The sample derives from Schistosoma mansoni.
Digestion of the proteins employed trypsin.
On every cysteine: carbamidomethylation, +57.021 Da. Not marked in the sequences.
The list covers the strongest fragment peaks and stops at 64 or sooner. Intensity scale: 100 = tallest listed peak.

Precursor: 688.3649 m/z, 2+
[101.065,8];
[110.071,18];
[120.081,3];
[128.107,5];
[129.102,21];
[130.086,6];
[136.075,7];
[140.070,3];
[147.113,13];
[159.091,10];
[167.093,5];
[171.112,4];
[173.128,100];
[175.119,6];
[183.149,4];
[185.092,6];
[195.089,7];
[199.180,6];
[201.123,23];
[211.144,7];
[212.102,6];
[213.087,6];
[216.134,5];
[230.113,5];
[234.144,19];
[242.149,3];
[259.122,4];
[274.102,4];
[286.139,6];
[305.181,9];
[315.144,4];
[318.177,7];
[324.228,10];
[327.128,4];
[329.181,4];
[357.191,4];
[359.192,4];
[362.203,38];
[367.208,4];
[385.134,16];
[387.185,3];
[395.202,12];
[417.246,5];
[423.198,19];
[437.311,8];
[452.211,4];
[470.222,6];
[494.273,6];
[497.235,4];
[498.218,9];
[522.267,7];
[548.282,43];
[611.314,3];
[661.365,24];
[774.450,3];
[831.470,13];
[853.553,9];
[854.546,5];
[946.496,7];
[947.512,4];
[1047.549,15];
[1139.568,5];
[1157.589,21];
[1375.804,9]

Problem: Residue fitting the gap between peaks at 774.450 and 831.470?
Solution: For a gap of 57.020, the match is glycine (G), with residue mass 57.021.

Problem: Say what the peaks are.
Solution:
- a2, 173.128
- y5, 548.282
- y4, 362.203
- y6, 661.365
- b2, 201.123
- y1-H2O, 129.102
- y11-H2O, 1157.589
- y2, 234.144
- y10, 1047.549
- y1, 147.113
- y8, 831.470
- Imm-W, 159.091
- y3, 305.181
- y9, 946.496
- y1-NH3, 130.086
- int DGL, 286.139
- int QT-H2O, 212.102
- y2-H2O, 216.134
- int QT, 230.113
- b3, 329.181
- int WGA, 315.144
- int GL, 171.112
- int LWG, 357.191
- int TDG, 274.102
- int IQ, 242.149
- y7, 774.450
- int TDGL, 387.185

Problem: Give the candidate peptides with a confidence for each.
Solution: SIQTDGLLWGASK
Confidence: confident

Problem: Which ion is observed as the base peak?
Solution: The m/z 173.128 peak is a2, meaning the first 2 residues (SI), charge 1+, minus CO.

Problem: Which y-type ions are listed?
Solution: y1, y2, y3, y4, y5, y6, y7, y8, y9 and y10.

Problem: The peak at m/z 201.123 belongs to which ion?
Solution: You are looking at b2 at m/z 201.123, which corresponds to the first 2 residues (SI), charge 1+.

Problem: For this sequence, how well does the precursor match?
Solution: We calculate m/z 688.3644, so the error is +0.7 ppm.